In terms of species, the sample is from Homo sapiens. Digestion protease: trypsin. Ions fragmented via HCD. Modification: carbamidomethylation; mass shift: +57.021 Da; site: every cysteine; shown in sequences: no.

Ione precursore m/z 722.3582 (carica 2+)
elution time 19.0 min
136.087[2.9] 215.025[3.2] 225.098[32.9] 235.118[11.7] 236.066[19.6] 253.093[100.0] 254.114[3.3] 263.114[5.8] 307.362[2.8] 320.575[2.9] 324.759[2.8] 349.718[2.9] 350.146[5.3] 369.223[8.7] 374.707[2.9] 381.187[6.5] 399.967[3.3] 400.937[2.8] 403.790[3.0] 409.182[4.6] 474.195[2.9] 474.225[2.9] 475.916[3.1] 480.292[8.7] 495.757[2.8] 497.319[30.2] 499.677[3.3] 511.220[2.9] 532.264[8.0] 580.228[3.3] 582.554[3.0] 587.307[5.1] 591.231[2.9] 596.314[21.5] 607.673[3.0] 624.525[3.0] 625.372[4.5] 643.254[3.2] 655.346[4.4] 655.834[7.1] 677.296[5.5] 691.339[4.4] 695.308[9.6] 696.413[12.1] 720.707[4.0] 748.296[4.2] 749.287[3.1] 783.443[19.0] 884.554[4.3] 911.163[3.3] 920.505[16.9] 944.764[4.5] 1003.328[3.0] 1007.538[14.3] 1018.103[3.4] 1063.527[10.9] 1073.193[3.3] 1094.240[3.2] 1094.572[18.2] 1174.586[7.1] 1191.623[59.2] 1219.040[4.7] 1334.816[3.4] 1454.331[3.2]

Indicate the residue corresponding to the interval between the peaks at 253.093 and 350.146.
Observed difference: 97.053. Matching residue: proline (P). Residue mass: 97.053.

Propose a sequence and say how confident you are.
DHPSSHSAQPPRK
ID confidence: almost certain, 99%

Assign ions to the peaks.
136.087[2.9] [unassigned] 215.025[3.2] [unassigned] 225.098[32.9] [a(2)] 235.118[11.7] [HP internal] 236.066[19.6] [unassigned] 253.093[100.0] [b(2)] 254.114[3.3] [unassigned] 263.114[5.8] [unassigned] 307.362[2.8] [unassigned] 320.575[2.9] [unassigned] 324.759[2.8] [unassigned] 349.718[2.9] [unassigned] 350.146[5.3] [b(3)] 369.223[8.7] [unassigned] 374.707[2.9] [unassigned] 381.187[6.5] [unassigned] 399.967[3.3] [unassigned] 400.937[2.8] [unassigned] 403.790[3.0] [unassigned] 409.182[4.6] [HPSS internal] 474.195[2.9] [b(9)++] 474.225[2.9] [unassigned] 475.916[3.1] [unassigned] 480.292[8.7] [y(4)-NH3] 495.757[2.8] [y(9)-NH3++] 497.319[30.2] [y(4)] 499.677[3.3] [unassigned] 511.220[2.9] [unassigned] 532.264[8.0] [unassigned] 580.228[3.3] [unassigned] 582.554[3.0] [unassigned] 587.307[5.1] [y(11)-H2O++] 591.231[2.9] [unassigned] 596.314[21.5] [y(11)++] 607.673[3.0] [unassigned] 624.525[3.0] [unassigned] 625.372[4.5] [y(5)] 643.254[3.2] [b(6)-H2O] 655.346[4.4] [unassigned] 655.834[7.1] [y(12)-H2O++] 677.296[5.5] [unassigned] 691.339[4.4] [unassigned] 695.308[9.6] [unassigned] 696.413[12.1] [y(6)] 720.707[4.0] [unassigned] 748.296[4.2] [b(7)] 749.287[3.1] [unassigned] 783.443[19.0] [y(7)] 884.554[4.3] [unassigned] 911.163[3.3] [unassigned] 920.505[16.9] [y(8)] 944.764[4.5] [unassigned] 1003.328[3.0] [unassigned] 1007.538[14.3] [y(9)] 1018.103[3.4] [unassigned] 1063.527[10.9] [unassigned] 1073.193[3.3] [unassigned] 1094.240[3.2] [unassigned] 1094.572[18.2] [y(10)] 1174.586[7.1] [y(11)-NH3] 1191.623[59.2] [y(11)] 1219.040[4.7] [unassigned] 1334.816[3.4] [unassigned] 1454.331[3.2] [unassigned]

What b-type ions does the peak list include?
b2, b3, b7 and b9.

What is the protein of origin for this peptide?
Transforming acidic coiled-coil-containing protein 2 (TACC2, O95359), residues 626 to 638.